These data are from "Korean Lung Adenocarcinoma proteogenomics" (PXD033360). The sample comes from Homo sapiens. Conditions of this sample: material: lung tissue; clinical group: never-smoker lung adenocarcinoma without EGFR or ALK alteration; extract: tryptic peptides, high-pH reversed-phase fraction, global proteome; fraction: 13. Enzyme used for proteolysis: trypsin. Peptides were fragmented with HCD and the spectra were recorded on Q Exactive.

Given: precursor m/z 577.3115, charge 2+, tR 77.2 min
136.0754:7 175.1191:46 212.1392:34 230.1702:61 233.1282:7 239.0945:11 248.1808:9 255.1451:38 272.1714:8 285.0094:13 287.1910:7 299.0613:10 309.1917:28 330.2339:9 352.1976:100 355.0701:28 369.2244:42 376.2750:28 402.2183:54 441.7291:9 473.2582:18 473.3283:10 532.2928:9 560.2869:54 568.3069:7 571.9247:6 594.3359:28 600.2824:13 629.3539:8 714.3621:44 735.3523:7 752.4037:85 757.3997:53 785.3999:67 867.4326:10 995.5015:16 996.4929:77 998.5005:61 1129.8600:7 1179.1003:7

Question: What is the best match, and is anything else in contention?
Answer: (+229.16)-GDASPGAPPR
Confidence: 99%

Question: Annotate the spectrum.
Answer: y1 at 175.1191; tag ion at 230.1702; y2-NH3 at 255.1451; y2 at 272.1714; b1 at 287.1910; y3-NH3 at 352.1976; y3 at 369.2244; b2 at 402.2183; b3 at 473.2582; a4 at 532.2928; b4 at 560.2869; precursor-H2O^2 at 568.3069; y6 at 594.3359; b6 at 714.3621; y8 at 752.4037; a7 at 757.3997; b7 at 785.3999; y9 at 867.4326

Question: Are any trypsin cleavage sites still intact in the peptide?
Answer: It has none.